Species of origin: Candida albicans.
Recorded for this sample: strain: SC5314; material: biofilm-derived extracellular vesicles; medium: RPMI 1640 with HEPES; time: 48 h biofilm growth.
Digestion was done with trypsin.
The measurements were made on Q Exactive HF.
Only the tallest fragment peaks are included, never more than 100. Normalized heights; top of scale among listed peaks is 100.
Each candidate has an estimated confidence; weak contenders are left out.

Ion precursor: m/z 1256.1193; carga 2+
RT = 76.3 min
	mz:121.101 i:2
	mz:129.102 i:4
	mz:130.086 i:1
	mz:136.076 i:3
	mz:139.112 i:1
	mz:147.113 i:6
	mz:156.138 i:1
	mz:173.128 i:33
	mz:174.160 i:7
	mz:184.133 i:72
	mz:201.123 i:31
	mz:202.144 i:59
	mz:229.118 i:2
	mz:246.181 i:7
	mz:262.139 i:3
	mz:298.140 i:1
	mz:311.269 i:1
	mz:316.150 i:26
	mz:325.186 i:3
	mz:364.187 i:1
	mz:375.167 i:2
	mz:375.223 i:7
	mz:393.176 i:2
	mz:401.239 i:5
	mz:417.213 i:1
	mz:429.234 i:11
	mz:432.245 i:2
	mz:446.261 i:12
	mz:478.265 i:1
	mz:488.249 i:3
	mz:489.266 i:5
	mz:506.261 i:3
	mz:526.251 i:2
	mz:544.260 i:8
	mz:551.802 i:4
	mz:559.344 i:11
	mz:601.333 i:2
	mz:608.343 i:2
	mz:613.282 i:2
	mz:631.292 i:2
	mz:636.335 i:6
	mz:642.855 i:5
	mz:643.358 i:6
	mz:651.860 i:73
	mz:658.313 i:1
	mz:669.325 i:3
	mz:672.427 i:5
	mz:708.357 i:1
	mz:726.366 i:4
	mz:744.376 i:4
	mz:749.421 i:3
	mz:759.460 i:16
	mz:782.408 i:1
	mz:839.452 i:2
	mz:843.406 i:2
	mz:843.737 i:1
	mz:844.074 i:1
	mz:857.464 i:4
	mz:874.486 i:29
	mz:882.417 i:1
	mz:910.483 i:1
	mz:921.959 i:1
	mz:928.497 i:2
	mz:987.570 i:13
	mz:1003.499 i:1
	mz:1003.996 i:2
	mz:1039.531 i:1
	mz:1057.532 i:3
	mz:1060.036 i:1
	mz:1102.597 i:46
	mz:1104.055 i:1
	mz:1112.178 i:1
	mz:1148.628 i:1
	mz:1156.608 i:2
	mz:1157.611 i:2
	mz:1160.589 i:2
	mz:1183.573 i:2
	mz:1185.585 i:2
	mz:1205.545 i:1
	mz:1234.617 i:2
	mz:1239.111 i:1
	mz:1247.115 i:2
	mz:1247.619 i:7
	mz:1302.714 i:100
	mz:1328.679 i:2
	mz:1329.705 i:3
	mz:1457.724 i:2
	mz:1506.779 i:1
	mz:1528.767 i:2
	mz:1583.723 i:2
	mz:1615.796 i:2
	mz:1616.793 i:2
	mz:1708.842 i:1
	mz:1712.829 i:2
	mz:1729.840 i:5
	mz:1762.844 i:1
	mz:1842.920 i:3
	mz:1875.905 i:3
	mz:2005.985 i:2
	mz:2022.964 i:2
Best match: AAYSLYLNSAEASTGQIIFGGIDK + a sodium ion in place of a proton (+21.982 Da) (site open) (0.40); something else (0.60)
Observed mass: 2510.224 Da
Ions assigned:
- y1-H2O, 129.102
- y1-NH3, 130.086
- Imm-Y, 136.076
- y1, 147.113
- y2, 262.139
- b4-H2O, 375.167
- y3, 375.223
- b4, 393.176
- y4, 432.245
- a5, 478.265
- b5-H2O, 488.249
- y5, 489.266
- b5, 506.261
- y6, 636.335
- b6, 669.325
- y7, 749.421
- b7, 782.408
- y18^2+, 921.959
- y19^2+, 1003.499
- y19^2+ isotope, 1003.996
- y20^2+, 1060.036
- y11, 1148.628
- b11, 1205.545
- p-H2O^2+, 1247.115
- p-NH3^2+, 1247.619
- y14, 1457.724
- y15, 1528.767
- y16, 1615.796
- y16 isotope, 1616.793
- y17, 1729.840
- y18, 1842.920
- b18, 1875.905
- y19, 2005.985
- b19, 2022.964